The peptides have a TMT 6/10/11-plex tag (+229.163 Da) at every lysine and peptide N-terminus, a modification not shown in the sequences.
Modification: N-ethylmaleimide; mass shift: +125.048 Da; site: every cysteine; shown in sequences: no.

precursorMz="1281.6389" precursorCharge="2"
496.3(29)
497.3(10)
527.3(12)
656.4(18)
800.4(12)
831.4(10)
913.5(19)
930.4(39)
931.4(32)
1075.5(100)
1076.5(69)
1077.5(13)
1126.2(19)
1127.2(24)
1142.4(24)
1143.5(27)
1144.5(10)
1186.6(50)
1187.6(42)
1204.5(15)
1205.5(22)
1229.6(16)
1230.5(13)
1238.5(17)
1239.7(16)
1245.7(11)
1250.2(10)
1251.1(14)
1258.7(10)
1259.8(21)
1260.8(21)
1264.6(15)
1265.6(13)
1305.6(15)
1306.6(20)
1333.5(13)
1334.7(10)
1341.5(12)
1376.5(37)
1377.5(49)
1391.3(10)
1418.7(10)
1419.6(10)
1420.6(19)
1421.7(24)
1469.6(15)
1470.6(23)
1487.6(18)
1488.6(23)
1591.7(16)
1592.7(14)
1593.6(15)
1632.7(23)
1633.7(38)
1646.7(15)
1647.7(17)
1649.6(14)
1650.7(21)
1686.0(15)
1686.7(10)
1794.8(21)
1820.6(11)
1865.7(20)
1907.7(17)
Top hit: ALIESGLGTDFSPDVGYN(+0.98)GYTR
Probability correct: 90%
Also possible: none close
Calculated monoisotopic mass: 2561.2489 Da
Precursor error: +5.6 ppm
Intensity explained: 38%
Measured neutral mass: 2561.263 Da
Order not fixed by the main ion series: A1-L2, S5-G6, G8-D10, P13-D14, G16-N18, G19-R22
Fragment annotation:
- 496.3: y4
- 497.3: y4 M+1
- 527.3: b3
- 656.4: b4
- 800.4: b6
- 831.4: y7
- 913.5: b7
- 930.4: y8
- 1075.5: y20(2+)
- 1142.4: y10
- 1186.6: b10
- 1187.6: b10 M+1
- 1229.6: y11
- 1230.5: y11 M+1
- 1333.5: b11
- 1334.7: b11 M+1
- 1376.5: y12
- 1420.6: b12
- 1632.7: b14
- 1649.6: y15

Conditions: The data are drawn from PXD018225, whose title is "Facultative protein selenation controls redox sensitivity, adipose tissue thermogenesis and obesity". The sample under study is from Mus musculus. The sample was digested using trypsin. Peptides were fragmented with CID and the spectra were recorded on LTQ Orbitrap Velos. The fragment scans are low resolution (about ±0.5 m/z).